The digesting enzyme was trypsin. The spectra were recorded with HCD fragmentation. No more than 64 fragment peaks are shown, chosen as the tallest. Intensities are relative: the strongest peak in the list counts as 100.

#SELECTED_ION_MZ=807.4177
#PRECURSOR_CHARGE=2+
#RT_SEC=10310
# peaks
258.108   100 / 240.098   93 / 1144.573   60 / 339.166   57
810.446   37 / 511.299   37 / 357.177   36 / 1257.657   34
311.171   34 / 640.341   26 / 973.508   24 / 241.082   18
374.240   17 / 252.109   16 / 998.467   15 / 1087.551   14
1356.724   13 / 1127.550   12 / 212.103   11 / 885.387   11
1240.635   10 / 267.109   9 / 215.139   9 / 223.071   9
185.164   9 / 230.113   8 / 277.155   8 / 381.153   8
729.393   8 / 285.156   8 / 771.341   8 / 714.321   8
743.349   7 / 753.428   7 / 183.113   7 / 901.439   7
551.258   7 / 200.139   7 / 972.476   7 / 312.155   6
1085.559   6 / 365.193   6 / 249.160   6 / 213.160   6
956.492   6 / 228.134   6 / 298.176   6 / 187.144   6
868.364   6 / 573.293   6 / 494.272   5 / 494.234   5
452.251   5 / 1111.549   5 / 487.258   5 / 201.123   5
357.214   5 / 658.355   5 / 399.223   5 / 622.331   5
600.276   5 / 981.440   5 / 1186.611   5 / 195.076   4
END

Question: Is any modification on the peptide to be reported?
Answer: Modifications to report: none.

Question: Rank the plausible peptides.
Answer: EQVLGNYGIEHNLK, probability 0.99

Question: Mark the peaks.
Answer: {"185.16": "VL-CO internal", "200.14": "QV-CO internal", "213.16": "VL internal", "228.13": "QV internal", "230.11": "a2+", "240.10": "b2-H2O+", "241.08": "b2-NH3+", "252.11": "HN internal", "258.11": "b2+", "267.11": "EH internal", "285.16": "LGN internal", "339.17": "b3-H2O+", "357.18": "b3+", "357.21": "y3-NH3+", "365.19": "HNL internal", "374.24": "y3+", "381.15": "EHN internal", "452.25": "b4-H2O+", "487.26": "y8++", "494.23": "IEHN internal", "494.27": "y4-NH3+", "511.30": "y4+", "622.33": "y5-H2O+", "640.34": "y5+", "753.43": "y6+", "810.45": "y7+", "956.49": "b9-H2O+", "973.51": "y8+", "1087.55": "y9+", "1127.55": "y10-NH3+", "1144.57": "y10+", "1240.64": "y11-NH3+", "1257.66": "y11+", "1356.72": "y12+"}

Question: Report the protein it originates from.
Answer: Iron-sulfur cluster-binding protein, gltD family (CT2247, Q8KAB6), residues 120 to 133 (not unique: other genes encoding it, 1).

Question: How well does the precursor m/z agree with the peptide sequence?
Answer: A theoretical m/z of 807.4177 puts the error at 0.0 ppm.